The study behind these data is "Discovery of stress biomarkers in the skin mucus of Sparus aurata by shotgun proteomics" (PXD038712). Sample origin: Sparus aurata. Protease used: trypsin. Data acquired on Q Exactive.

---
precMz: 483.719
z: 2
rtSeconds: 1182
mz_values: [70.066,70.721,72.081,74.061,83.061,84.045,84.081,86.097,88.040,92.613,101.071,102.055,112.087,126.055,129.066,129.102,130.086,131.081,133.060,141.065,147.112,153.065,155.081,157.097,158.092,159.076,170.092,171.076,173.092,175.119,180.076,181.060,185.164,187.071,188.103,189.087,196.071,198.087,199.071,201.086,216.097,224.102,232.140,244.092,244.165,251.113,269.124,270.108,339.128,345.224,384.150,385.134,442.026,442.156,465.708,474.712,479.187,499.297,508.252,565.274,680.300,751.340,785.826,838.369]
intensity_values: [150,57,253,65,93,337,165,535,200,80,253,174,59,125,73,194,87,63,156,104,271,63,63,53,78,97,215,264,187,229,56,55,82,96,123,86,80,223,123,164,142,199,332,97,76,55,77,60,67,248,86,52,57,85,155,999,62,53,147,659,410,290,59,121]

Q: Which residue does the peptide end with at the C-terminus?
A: The residue is arginine (R).

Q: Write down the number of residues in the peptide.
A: Length: 9 residues.

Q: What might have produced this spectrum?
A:
  QSADGM[Dioxidation]LGR (prob. 0.90)

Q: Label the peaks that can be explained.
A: 84.045: Q-NH3 immonium, 86.097: L/I immonium, 88.040: D immonium, 101.071: a1+, 112.087: R-NH3 immonium, 131.081: int(SA-CO), 141.065: int(SA-H2O), 158.092: y1-NH3+, 159.076: int(SA), 175.119: y1+, 187.071: int(AD), 188.103: a2+, 198.087: b2-H2O+, 199.071: b2-NH3+, 216.097: b2+, 232.140: y2+, 244.092: int(ADG), 269.124: b3-H2O+, 270.108: b3-NH3+, 345.224: y3+, 384.150: b4-H2O+, 385.134: b4-NH3+, 442.156: b5-NH3+, 474.712: prec-H2O++, 508.252: y4+, 565.274: y5+, 680.300: y6+, 751.340: y7+, 838.369: y8+

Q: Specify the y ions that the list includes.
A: y1, y2, y3, y4, y5, y6, y7 and y8.

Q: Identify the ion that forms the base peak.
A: m/z 474.712 represents prec-H2O++, namely the whole peptide after loss of water.

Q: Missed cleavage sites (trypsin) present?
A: None were missed.